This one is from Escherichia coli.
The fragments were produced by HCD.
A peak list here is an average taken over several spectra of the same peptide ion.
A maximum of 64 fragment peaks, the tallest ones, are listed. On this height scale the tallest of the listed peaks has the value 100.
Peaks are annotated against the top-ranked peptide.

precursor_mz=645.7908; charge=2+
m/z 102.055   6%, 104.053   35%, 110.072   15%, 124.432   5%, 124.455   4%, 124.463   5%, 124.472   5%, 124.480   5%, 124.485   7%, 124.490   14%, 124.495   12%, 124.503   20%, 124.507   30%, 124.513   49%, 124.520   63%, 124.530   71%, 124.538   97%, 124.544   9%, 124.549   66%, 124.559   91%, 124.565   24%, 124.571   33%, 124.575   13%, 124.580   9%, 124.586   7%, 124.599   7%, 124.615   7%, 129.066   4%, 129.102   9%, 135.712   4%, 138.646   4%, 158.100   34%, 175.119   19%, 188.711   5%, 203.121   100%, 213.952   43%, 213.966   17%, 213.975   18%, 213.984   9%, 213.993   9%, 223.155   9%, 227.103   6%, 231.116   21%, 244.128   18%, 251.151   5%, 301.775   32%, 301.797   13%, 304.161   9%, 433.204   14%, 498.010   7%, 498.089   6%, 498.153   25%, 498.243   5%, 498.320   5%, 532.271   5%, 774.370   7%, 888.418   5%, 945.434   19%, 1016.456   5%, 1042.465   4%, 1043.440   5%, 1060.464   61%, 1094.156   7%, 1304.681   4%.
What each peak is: 175.119 = y1+ +R; 304.161 = y2+ +E; 433.204 = y3+ +E; 532.271 = y4+ +V; 774.370 = y6+ +QN; 888.418 = y7+ +N; 945.434 = y8+ +G; 1060.464 = y9+ +D; 231.116 = b2+ +MV; 1043.440 = y9-NH3+; 203.121 = a2+; 102.055 = imm(E); 104.053 = imm(M)
Matches:
1. MVDGNQNVEER (firm, 99%)
Chemical formula: C50H83N17O21S
Calculated mass: 1289.5670 Da
Protein match: Inner membrane protein CreD (creD, P08369)
Protein positions: 93-103
Organism: Escherichia coli